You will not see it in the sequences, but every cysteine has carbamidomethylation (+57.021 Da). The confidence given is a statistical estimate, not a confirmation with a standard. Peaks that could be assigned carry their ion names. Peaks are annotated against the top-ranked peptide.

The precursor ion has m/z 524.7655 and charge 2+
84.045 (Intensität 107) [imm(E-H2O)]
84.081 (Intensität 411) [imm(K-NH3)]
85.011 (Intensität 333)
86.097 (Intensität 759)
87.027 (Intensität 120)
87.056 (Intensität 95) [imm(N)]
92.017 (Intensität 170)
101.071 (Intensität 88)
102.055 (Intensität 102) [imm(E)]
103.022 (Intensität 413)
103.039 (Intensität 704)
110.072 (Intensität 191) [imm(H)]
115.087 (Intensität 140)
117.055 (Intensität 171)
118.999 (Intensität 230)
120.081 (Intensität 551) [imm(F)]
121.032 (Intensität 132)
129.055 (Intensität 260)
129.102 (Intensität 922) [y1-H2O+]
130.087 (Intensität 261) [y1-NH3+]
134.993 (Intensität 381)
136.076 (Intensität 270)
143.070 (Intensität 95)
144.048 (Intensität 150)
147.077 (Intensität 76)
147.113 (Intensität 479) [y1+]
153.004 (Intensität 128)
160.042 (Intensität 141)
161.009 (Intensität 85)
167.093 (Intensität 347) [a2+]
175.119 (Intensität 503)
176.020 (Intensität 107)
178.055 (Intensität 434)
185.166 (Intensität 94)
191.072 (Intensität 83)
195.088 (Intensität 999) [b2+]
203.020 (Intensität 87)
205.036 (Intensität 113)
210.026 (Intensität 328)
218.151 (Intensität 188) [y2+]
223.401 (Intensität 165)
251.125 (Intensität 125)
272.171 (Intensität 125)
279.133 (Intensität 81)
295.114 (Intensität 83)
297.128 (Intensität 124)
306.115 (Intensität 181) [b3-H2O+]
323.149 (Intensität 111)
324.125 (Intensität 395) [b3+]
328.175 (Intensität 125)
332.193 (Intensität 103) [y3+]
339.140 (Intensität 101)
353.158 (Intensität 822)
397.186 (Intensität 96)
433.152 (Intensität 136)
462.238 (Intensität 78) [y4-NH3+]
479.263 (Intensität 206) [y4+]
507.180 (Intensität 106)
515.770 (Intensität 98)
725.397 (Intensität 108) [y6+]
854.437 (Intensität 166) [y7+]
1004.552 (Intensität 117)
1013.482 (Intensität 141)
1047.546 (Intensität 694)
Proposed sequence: GHEFVFNAK 0.99
Share of listed intensity explained: 37% | Backbone bonds with an ion: 6 of 8 | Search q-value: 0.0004 | Protein: Lanosterol 14-alpha demethylase CYP51 (ERG11, P10614) | Neutral mass: 1047.516 Da | Stretches of unproven order: G1-H2, F4-V5

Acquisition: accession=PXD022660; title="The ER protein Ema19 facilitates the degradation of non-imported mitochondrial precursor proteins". Species listed for the study: Chlamydomonas reinhardtii and Saccharomyces cerevisiae. Sample conditions: material: cell lysate; medium: full medium with 2% glucose; extract: GFP-Trap co-immunoprecipitation, on-bead tryptic digest. Proteins were proteolysed with trypsin. The peptides were measured on Q Exactive HF. Peaks come from MaxQuant's processed lists, in which most multiply charged fragments are given as 1+.